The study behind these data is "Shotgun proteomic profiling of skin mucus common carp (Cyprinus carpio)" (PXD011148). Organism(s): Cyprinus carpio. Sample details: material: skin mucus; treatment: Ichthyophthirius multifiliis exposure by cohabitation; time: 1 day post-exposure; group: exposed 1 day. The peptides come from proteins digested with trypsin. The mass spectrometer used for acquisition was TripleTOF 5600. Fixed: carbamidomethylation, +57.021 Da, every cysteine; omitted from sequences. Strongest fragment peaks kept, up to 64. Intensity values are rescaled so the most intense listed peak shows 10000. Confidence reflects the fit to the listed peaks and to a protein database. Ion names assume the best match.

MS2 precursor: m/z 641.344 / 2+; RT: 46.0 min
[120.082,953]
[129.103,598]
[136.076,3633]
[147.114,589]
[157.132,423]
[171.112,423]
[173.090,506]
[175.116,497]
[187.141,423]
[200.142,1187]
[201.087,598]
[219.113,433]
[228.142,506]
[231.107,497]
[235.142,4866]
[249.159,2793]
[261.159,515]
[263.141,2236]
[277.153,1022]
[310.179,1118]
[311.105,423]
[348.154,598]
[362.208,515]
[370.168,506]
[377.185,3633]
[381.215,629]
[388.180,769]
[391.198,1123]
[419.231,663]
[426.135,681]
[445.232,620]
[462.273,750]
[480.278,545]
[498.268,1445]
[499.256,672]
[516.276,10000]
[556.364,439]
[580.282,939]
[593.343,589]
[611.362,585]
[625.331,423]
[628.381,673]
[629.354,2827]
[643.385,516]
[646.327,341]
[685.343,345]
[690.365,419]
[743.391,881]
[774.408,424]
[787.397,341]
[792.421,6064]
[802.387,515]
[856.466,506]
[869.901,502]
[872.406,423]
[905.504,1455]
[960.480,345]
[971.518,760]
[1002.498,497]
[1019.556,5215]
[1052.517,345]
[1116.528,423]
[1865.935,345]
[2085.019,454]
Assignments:
y1 +K 147.114
y2 +N 261.159
y3 +T 362.208
y4 +G 419.231
y5 +P 516.276
y6 +L 629.354
y7 +Y 792.421
y8 +I 905.504
y9 +N 1019.556
b2 +YV 263.141
b3 +N 377.185
y1-H2O 129.103
y5-H2O 498.268
y5-NH3 499.256
y6-H2O 611.362
y7-H2O 774.408
a2 235.142
int NIY 391.198
immonium Y 136.076
Rank 1: YVNIYLPGTNK
Match confidence: almost certain
Modifications: none
Chemical formula: C60H92N14O17
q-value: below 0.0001
Measured neutral mass: 1280.673 Da